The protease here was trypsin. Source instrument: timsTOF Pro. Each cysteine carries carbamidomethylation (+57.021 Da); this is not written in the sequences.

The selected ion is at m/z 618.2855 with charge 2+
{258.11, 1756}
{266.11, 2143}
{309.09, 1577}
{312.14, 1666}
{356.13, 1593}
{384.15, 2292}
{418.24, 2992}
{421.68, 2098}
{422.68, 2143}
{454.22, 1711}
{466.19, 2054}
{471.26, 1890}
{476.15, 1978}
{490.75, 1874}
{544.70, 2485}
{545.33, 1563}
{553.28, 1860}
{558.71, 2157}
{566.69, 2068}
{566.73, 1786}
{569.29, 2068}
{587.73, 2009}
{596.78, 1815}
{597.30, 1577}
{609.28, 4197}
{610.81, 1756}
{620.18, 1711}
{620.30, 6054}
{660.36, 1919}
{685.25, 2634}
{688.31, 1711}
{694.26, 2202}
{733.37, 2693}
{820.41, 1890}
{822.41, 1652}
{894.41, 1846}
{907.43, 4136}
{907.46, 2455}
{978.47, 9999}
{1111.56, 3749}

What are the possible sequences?
1) EQASSLSDDRK: 0.90

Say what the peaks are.
258.11 b2, 418.24 y3, 454.22 y8++, 609.28 prec-H2O++, 620.30 y5, 733.37 y6, 820.41 y7, 907.43 y8, 978.47 y9

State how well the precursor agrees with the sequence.
The error is -18.2 ppm, given a calculated m/z of 618.2968.

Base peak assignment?
The signal at m/z 978.47 corresponds to y9, namely the last 9 residues (ASSLSDDRK), charge 1+.

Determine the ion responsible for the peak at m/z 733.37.
The signal at m/z 733.37 corresponds to y6, namely the last 6 residues (LSDDRK), charge 1+.

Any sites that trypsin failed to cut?
Yes: after R10 (1 in all).